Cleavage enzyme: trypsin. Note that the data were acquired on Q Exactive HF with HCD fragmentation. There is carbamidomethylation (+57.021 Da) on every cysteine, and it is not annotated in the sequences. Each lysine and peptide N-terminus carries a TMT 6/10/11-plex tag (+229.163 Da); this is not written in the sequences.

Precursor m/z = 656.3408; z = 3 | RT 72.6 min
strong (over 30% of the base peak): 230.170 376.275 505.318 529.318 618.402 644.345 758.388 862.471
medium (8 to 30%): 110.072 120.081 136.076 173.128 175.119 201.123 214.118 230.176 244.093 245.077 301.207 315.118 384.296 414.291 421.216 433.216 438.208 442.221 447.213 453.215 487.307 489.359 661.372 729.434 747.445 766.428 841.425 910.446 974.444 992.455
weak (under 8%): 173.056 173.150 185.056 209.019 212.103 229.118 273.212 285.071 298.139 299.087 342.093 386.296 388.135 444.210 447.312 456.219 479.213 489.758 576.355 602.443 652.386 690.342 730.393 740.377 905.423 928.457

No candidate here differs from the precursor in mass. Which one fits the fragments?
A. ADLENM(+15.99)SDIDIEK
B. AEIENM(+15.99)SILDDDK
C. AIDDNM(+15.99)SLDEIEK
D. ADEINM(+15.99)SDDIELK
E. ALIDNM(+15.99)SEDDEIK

Select C (AIDDNM(+15.99)SLDEIEK).

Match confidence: confident, 99%
Fragment assignments:
- y2, 505.318
- y1, 376.275
- b5, 758.388
- b4, 644.345
- intact tag, 230.170
- b3, 529.318
- y3, 618.402
- y5, 862.471
- b2, 414.291
- b1, 301.207
- y4, 747.445
- y2-H2O, 487.307
- internal DE, 245.077
- internal SL-CO, 173.128
- b6-CH4SO, 841.425
- y4-H2O, 729.434
- b7-H2O, 974.444
- internal SL, 201.123
- b7, 992.455
- a1, 273.212
- internal ID, 229.118
- a5, 730.393
- b5-H2O, 740.377
- b6, 905.423
- b7-CH4SO, 928.457
- a2, 386.296